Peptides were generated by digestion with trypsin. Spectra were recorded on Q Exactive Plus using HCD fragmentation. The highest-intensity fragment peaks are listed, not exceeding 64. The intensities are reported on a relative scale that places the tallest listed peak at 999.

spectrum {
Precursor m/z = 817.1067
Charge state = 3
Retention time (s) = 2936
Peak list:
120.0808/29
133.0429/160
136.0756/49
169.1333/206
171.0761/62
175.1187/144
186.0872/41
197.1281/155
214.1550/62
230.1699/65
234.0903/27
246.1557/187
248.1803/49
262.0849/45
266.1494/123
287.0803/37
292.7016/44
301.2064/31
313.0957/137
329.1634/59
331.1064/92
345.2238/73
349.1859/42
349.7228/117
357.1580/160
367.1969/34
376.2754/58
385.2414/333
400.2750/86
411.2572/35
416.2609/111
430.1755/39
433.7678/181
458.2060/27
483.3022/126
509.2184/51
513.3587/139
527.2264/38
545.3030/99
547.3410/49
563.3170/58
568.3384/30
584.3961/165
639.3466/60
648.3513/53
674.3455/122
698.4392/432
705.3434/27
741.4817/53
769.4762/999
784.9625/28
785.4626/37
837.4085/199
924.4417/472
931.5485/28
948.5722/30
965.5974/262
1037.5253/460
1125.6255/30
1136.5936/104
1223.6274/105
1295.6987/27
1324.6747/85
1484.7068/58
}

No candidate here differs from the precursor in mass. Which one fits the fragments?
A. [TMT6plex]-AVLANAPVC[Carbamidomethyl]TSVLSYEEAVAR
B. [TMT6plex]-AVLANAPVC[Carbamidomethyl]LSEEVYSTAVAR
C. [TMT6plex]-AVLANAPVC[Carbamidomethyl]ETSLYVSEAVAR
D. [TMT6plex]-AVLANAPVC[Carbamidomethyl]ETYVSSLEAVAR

Answer: A ([TMT6plex]-AVLANAPVC[Carbamidomethyl]TSVLSYEEAVAR). b and y ions matched in the spectrum: 21 for A, 14 for B, 15 for C and 15 for D.

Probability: 0.99
Marked peaks: 133.0429 [immonium C(cam)] | 136.0756 [immonium Y] | 169.1333 [internal-PV-CO] | 175.1187 [y1] | 186.0872 [internal-AN] | 197.1281 [internal-PV] | 230.1699 [whole tag] | 234.0903 [internal-C[Carbamidomethyl]T-CO] | 246.1557 [y2] | 262.0849 [internal-C[Carbamidomethyl]T] | 301.2064 [b1] | 329.1634 [y6-NH3++] | 345.2238 [y3] | 357.1580 [internal-PVC[Carbamidomethyl]] | 400.2750 [b2] | 416.2609 [y4] | 458.2060 [internal-PVC[Carbamidomethyl]T] | 513.3587 [b3] | 545.3030 [y5] | 584.3961 [b4] | 674.3455 [y6] | 698.4392 [b5] | 741.4817 [a6] | 769.4762 [b6] | 837.4085 [y7] | 924.4417 [y8] | 948.5722 [b8-NH3] | 965.5974 [b8] | 1037.5253 [y9] | 1125.6255 [b9] | 1136.5936 [y10] | 1223.6274 [y11] | 1295.6987 [b11-H2O] | 1324.6747 [y12] | 1484.7068 [y13]